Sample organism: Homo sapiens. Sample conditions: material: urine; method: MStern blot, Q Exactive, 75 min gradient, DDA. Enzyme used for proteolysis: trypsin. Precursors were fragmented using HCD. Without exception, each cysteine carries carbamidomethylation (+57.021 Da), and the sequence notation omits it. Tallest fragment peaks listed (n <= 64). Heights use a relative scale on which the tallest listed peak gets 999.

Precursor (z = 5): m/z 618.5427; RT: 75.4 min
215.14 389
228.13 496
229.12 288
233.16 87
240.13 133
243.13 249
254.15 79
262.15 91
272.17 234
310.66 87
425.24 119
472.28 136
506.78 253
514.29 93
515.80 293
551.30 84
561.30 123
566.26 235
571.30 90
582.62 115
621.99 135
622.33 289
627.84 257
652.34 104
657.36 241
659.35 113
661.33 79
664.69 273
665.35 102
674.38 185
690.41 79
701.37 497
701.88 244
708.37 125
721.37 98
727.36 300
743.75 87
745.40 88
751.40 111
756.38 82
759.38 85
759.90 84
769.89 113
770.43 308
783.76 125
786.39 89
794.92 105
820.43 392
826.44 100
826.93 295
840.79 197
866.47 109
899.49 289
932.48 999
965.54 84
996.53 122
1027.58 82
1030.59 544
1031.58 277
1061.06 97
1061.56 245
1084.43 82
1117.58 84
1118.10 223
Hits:
1) LNLEVTALIEKPDIHFLEPLESGRPTR selected as M+1 90%
Residues the ladder does not order: L1-N2, L3-L8, P12-D13, I14-H15, P19-R27
Fragment ions:
506.78 → y9²⁺
571.30 → y10²⁺
627.84 → y11²⁺
701.37 → y12²⁺
826.44 → y14²⁺
551.30 → y14³⁺
932.48 → y16²⁺
621.99 → y16³⁺
996.53 → y17²⁺
664.69 → y17³⁺
1061.06 → y18²⁺
1117.58 → y19²⁺
745.40 → y19³⁺
228.13 → b2
965.54 → b17-NH3²⁺
622.33 → y16³⁺ M+1
1061.56 → y18²⁺ M+1